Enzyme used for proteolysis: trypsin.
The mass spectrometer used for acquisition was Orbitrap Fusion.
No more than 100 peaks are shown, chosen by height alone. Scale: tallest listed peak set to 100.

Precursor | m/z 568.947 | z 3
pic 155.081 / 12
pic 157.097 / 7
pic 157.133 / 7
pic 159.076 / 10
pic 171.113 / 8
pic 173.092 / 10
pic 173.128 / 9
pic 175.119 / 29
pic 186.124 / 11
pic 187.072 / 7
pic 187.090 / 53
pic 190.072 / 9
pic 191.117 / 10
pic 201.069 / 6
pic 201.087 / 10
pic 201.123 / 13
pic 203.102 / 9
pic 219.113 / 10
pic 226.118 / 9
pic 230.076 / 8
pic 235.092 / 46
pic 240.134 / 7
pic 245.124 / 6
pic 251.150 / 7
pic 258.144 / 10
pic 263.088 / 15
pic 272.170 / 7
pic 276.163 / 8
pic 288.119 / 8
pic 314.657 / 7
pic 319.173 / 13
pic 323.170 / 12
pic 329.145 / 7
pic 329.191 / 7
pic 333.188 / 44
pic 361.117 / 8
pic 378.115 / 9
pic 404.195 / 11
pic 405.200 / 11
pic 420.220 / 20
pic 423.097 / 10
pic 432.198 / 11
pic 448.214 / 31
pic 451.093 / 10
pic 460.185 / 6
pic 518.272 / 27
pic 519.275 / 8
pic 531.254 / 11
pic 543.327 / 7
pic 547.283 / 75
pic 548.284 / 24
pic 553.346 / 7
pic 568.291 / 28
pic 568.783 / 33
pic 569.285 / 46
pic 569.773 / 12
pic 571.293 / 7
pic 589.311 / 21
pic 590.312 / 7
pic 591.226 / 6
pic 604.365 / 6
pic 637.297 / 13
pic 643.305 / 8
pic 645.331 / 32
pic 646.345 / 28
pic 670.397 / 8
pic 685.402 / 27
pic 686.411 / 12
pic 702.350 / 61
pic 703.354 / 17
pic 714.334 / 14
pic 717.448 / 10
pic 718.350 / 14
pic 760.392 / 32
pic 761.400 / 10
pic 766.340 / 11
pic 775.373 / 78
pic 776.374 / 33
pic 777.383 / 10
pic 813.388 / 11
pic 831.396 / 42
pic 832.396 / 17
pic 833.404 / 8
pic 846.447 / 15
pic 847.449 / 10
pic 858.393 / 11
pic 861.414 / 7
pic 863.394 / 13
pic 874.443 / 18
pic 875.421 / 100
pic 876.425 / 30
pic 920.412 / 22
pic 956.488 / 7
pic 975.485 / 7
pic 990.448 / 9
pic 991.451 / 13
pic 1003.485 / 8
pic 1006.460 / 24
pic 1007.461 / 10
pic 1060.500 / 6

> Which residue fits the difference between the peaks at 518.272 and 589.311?
The observed gap, 71.039, agrees with the residue mass of alanine (A), 71.037.

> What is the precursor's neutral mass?
Applying (m/z − 1.00728) × 3 yields 1703.819 Da.

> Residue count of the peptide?
Its length is 16 residues.

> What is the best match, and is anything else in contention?
RVFDAEGVEGPQTGSR (99%)

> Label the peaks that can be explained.
y1: 175.119
y3: 319.173
y4: 420.220
y6: 645.331
y6++: 323.170
y7: 702.350
y8: 831.396
b4: 518.272
b5: 589.311
b6: 718.350
b7: 775.373
b8: 874.443
b9: 1003.485
b10: 1060.500
b12++: 643.305
y2-NH3: 245.124
y5-NH3: 531.254
y6-NH3++: 314.657
y8-H2O: 813.388
b5-H2O: 571.293
a8: 846.447
a9: 975.485
b4 isotope: 519.275
b5 isotope: 590.312
y7 isotope: 703.354
b7 isotope: 776.374
b7 2nd isotope: 777.383
y8 isotope: 832.396
y8 2nd isotope: 833.404
a8 isotope: 847.449

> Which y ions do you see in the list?
y1, y3, y4, y6, y7 and y8.

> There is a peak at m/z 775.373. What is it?
The ion at m/z 775.373 is b7, corresponding to the first 7 residues (RVFDAEG), charge 1+.